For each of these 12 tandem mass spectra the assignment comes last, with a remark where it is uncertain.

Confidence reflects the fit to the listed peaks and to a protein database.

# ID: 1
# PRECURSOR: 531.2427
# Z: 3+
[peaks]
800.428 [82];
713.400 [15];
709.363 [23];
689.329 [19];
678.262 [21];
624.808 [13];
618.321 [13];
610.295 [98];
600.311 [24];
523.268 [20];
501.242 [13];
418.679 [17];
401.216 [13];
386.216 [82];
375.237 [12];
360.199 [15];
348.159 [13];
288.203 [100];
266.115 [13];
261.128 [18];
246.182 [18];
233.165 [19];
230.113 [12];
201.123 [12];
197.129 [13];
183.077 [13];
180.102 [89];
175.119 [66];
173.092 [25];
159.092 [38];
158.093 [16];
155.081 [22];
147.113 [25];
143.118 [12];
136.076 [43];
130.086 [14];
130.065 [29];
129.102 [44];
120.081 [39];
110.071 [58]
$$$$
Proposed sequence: EGPM(ox)HQWVSYQGR at M+1
How sure: 0.65
Runners-up: EGPMHQW(ox)VSYQGR at M+1 [0.10]; EGPMH(ox)QWVSYQGR at M+1 [0.10]
Too few site-determining ions to place the modification firmly.
Fragment matches (top candidate):
y1 175.119
y3 360.199
y4 523.268
y5 610.295
y6 709.363
y1-NH3 158.093
b3-H2O 266.115
b6-H2O 678.262
Imm-H 110.071
Imm-Y 136.076
Imm-W 159.092

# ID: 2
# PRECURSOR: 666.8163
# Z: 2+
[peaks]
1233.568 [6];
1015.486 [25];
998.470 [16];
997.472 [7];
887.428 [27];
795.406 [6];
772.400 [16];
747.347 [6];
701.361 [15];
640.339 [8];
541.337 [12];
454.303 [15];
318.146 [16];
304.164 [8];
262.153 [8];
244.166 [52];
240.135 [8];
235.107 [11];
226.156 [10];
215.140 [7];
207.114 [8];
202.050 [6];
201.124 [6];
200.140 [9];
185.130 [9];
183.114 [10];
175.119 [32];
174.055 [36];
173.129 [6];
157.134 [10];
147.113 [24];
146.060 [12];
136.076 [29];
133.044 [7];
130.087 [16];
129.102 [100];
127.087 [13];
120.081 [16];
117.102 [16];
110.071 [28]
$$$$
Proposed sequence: VW(diox)QDAC(cam)SPLPK
How sure: 0.90
Calculated monoisotopic mass: 1331.6180 Da | Matched intensity: 54% | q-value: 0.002
Fragment matches:
y1 147.113
y2 244.166
y4 454.303
y5 541.337
y6 701.361
y7 772.400
y8 887.428
y9 1015.486
y10 1233.568
b2 318.146
y1-H2O 129.102
y1-NH3 130.087
y2-H2O 226.156
y9-H2O 997.472
y9-NH3 998.470
Imm-C(cam) 133.044

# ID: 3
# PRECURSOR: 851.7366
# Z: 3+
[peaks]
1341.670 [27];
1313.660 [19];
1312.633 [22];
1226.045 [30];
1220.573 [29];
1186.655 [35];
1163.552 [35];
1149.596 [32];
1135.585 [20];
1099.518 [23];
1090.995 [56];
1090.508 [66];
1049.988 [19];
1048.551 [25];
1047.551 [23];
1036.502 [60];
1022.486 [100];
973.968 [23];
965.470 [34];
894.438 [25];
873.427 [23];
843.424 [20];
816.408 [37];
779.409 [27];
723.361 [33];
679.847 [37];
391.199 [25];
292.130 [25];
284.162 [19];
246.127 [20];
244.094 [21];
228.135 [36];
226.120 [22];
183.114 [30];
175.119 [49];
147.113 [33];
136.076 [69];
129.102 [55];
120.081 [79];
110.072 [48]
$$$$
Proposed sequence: LNEH(ox)PSNNWSPQLSYFEYRR
How sure: 0.40
Fragment matches:
y1 175.119
y10^2+ 679.847
y11^2+ 723.361
y12^2+ 816.408
y13^2+ 873.427
y15^2+ 973.968
y16^2+ 1022.486
y18^2+ 1163.552
y19^2+ 1220.573
b2 228.135
y10-NH3 1341.670
y17-NH3^2+ 1090.508
internal-PQ 226.120
internal-NE 244.094
Imm-H 110.072
Imm-F 120.081
Imm-Y 136.076

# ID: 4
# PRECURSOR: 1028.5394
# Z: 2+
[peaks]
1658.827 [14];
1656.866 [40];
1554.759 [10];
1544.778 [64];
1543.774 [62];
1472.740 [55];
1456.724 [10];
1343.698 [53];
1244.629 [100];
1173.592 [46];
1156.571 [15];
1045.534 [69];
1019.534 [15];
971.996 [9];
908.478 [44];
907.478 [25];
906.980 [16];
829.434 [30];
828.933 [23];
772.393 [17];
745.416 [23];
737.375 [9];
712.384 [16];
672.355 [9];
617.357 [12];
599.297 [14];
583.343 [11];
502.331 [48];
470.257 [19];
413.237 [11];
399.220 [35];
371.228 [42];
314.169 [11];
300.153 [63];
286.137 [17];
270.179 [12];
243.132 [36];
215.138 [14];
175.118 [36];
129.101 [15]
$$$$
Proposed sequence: LEGVLAEVAQHYQDTLIR at M+1
How sure: 0.90
Calculated monoisotopic mass: 2054.0797 Da | Matched intensity: 92%
Fragment matches:
y1 175.118
y4 502.331
y5 617.357
y6 745.416
y7 908.478
y8 1045.534
y9 1173.592
y10 1244.629
y11 1343.698
y11^2+ 672.355
y12 1472.740
y13 1543.774
y13^2+ 772.393
y14 1656.866
y14^2+ 828.933
y16^2+ 906.980
b2 243.132
b3 300.153
b4 399.220
b6 583.343
b7 712.384
y9-NH3 1156.571
a2 215.138
a4 371.228
precursor-NH3^2+ 1019.534
internal-GVL 270.179
internal-EGV 286.137
internal-LAE 314.169
internal-VLAE 413.237
y14^2+ iso1 829.434
y16^2+ iso1 907.478
y13 iso1 1544.778

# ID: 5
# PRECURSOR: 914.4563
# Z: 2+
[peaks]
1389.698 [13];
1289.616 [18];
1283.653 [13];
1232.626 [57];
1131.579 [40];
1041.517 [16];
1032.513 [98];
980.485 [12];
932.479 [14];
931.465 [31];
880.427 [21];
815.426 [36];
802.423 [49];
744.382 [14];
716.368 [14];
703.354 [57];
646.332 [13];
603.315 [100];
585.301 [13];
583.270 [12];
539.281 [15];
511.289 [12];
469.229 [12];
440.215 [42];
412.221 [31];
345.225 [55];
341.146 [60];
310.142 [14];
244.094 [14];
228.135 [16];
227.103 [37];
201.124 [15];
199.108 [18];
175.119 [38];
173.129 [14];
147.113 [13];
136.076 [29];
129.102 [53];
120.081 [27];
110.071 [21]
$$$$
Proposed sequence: PENVVFYVGGYPPDFK
How sure: 0.85
Calculated monoisotopic mass: 1826.8879 Da | Matched intensity: 47% | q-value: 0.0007
Fragment matches:
y1 147.113
y5 603.315
y8 880.427
y11 1289.616
y13^2+ 744.382
b2 227.103
b3 341.146
b4 440.215
b5 539.281
y1-H2O 129.102
y5-H2O 585.301
b8-NH3 931.465
a2 199.108
a4 412.221
a5 511.289
internal-PPD 310.142
Imm-F 120.081
Imm-Y 136.076

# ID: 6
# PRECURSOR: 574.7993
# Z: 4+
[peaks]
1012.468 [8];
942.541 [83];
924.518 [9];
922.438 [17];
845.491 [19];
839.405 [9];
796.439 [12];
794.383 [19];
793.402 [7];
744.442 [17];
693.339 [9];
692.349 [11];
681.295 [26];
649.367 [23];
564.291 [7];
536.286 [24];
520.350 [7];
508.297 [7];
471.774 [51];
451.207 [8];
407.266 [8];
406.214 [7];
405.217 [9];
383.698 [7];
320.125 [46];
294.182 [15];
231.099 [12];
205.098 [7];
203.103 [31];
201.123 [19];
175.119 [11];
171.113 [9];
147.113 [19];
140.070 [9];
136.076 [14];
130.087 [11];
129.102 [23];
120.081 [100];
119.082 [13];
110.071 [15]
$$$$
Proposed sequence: TQ(deam)ANHGALQFGDIPTSHLLFK
How sure: 0.90
Runners-up: TQAN(deam)HGALQFGDIPTSHLLFK [0.05]
Too few site-determining ions to place the modification firmly.
Calculated monoisotopic mass: 2295.1648 Da | Matched intensity: 75% | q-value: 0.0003
Fragment matches (top candidate):
y1 147.113
y2 294.182
y3 407.266
y4 520.350
y6 744.442
y7 845.491
y8 942.541
y8^2+ 471.774
b2 231.099
b7 681.295
b8 794.383
b9 922.438
y1-H2O 129.102
y1-NH3 130.087
a2 203.103
internal-FG 205.098
internal-FGD 320.125
internal-PTSHL 536.286
internal-PTSHLL 649.367
Imm-H 110.071
Imm-F 120.081

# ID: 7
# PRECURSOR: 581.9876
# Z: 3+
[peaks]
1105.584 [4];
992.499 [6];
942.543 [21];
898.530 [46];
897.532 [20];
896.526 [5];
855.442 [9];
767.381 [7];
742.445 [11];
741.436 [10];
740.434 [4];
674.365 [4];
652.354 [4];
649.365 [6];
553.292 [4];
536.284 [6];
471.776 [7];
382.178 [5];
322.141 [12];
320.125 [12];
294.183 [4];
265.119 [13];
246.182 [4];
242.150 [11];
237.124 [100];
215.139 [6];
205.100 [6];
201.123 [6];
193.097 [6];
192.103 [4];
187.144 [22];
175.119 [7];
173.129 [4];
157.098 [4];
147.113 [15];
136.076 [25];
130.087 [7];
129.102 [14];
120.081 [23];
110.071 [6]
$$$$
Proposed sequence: GALQFGDIPTSHLLFK
How sure: 0.85
Calculated monoisotopic mass: 1742.9356 Da | Matched intensity: 22% | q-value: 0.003
Fragment matches:
y1 147.113
y2 294.183
y8 942.543
y8^2+ 471.776
b3 242.150
y1-H2O 129.102
y1-NH3 130.087
Imm-H 110.071
Imm-F 120.081

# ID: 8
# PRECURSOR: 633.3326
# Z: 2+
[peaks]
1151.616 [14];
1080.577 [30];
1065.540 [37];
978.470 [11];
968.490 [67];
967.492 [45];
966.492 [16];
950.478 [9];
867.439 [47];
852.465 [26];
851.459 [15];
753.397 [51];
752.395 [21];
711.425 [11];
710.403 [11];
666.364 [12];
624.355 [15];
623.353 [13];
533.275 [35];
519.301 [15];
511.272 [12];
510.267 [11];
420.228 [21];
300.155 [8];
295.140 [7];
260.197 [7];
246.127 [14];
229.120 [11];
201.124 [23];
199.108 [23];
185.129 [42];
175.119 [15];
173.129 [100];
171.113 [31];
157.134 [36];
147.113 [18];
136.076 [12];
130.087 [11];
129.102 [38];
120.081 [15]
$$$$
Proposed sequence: SLPTNSFVGCLK
How sure: 0.99
Calculated monoisotopic mass: 1264.6486 Da | Matched intensity: 59% | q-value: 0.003
Fragment matches:
y1 147.113
y2 260.197
y4 420.228
y5 519.301
y6 666.364
y7 753.397
y8 867.439
y9 968.490
y10 1065.540
y10^2+ 533.275
b2 201.124
y1-H2O 129.102
y1-NH3 130.087
y9-H2O 950.478
a2 173.129
internal-PT-CO 171.113
internal-PT 199.108
Imm-F 120.081

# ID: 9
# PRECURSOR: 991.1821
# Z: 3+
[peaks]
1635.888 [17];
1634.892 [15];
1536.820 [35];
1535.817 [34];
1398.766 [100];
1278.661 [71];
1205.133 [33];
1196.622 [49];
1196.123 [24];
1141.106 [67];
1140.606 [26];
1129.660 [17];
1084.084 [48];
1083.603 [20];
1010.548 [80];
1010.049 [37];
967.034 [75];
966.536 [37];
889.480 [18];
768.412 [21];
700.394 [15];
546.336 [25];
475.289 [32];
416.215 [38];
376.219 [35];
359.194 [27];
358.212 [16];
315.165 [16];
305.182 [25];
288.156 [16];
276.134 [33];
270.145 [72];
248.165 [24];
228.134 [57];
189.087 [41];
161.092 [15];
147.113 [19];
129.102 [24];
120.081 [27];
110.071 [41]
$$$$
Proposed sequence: TSVQFQN(deam)FSPTVVHPGDLQTQLAVQTK
How sure: 0.45
Runners-up: TSVQFQ(deam)NFSPTVVHPGDLQTQLAVQTK [0.35]
Too few site-determining ions to place the modification firmly.
Fragment matches (top candidate):
y1 147.113
y2 248.165
y3 376.219
y4 475.289
y10 1129.660
y13 1398.766
y14 1535.817
y14^2+ 768.412
y15 1634.892
y18^2+ 966.536
y19^2+ 1010.049
y21^2+ 1141.106
y22^2+ 1205.133
y23^2+ 1278.661
b2 189.087
b3 288.156
b4 416.215
y1-H2O 129.102
y3-H2O 358.212
y3-NH3 359.194
y22-H2O^2+ 1196.123
y22-NH3^2+ 1196.622
b3-H2O 270.145
a2 161.092
internal-VQ 228.134
internal-QF 276.134
internal-SVQ 315.165
Imm-H 110.071
Imm-F 120.081
y18^2+ iso1 967.034
y19^2+ iso1 1010.548
y14 iso1 1536.820
y15 iso1 1635.888

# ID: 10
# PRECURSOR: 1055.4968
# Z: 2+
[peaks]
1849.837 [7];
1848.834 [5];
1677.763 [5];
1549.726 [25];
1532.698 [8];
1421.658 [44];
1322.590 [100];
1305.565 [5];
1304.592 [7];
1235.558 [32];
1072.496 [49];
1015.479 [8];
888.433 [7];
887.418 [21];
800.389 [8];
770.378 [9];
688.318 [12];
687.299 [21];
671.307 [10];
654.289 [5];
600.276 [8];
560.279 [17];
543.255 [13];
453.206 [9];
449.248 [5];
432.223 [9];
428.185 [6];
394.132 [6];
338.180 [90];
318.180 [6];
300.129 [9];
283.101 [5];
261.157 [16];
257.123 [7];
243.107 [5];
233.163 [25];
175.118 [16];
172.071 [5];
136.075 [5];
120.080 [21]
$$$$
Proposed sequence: FLGNQQVSYGQSLSFDYR at M+1
How sure: 0.90
Calculated monoisotopic mass: 2107.9963 Da | Matched intensity: 94%
Fragment matches:
y1 175.118
y2 338.180
y3 453.206
y4 600.276
y5 687.299
y6 800.389
y7 887.418
y8 1015.479
y9 1072.496
y10 1235.558
y11 1322.590
y12 1421.658
y13 1549.726
y14 1677.763
y16 1848.834
b2 261.157
b3 318.180
b4 432.223
b5 560.279
y11-H2O 1304.592
y11-NH3 1305.565
y13-NH3 1532.698
b5-NH3 543.255
b6-NH3 671.307
b7-NH3 770.378
a2 233.163
internal-GN 172.071
internal-NQ 243.107
internal-QQ 257.123
internal-GNQ 300.129
internal-GNQQ 428.185
Imm-F 120.080
Imm-Y 136.075
y16 iso1 1849.837

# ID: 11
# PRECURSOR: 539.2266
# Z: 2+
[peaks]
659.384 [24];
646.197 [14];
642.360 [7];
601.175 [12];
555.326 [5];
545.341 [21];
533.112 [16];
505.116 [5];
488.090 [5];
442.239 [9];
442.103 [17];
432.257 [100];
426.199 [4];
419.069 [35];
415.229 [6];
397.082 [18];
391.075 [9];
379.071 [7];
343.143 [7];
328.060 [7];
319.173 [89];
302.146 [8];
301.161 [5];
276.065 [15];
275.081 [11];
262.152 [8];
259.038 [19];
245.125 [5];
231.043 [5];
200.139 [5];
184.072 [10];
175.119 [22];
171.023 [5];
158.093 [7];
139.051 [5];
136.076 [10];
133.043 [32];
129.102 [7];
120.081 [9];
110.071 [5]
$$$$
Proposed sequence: C(pyrocam)DC(cam)NILGSR
How sure: 0.75
Fragment matches:
y1 175.119
y2 262.152
y3 319.173
y4 432.257
y5 545.341
y6 659.384
b2 259.038
b3 419.069
b4 533.112
b5 646.197
y1-NH3 158.093
y2-NH3 245.125
y3-H2O 301.161
y3-NH3 302.146
y4-NH3 415.229
y6-NH3 642.360
a2 231.043
a3 391.075
a4 505.116
internal-C(cam)N 275.081
internal-DC(cam) 276.065
Imm-C(cam) 133.043

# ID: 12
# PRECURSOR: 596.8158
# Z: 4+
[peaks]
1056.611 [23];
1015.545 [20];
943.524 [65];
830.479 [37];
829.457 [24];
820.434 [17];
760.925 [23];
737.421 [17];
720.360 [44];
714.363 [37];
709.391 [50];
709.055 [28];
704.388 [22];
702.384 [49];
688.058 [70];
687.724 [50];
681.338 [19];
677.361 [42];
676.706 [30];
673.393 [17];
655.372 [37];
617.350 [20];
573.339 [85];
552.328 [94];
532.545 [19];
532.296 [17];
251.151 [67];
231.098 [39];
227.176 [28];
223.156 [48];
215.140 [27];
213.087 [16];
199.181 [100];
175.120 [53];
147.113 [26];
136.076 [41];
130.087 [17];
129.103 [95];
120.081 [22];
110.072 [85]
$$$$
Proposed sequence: EEPPRMP(ox)GGALEPHAGLRPLSR at M+1
How sure: 0.50
Runners-up: EEPPRM(ox)PGGALEPHAGLRPLSR at M+1 [0.30]
Too few site-determining ions to place the modification firmly.
Fragment matches (top candidate):
y1 175.120
y10^2+ 552.328
y12^2+ 673.393
y14^2+ 737.421
y19^3+ 676.706
y20^3+ 709.055
a2 231.098
Imm-H 110.072
y20^3+ iso1 709.391

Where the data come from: The biological source of the sample is Homo sapiens. The study asks how the expression level of the dominant keratin 14 R125P mutation, which causes epidermolysis bullosa simplex, reshapes the adhesome and matrisome. Integrin adhesion complexes were isolated from isogenic human keratinocyte lines expressing defined ratios of wild-type and mutant K14 and quantified by label-free spectral-count proteomics. The sample was digested using trypsin. For these measurements the instrument was Q Exactive HF.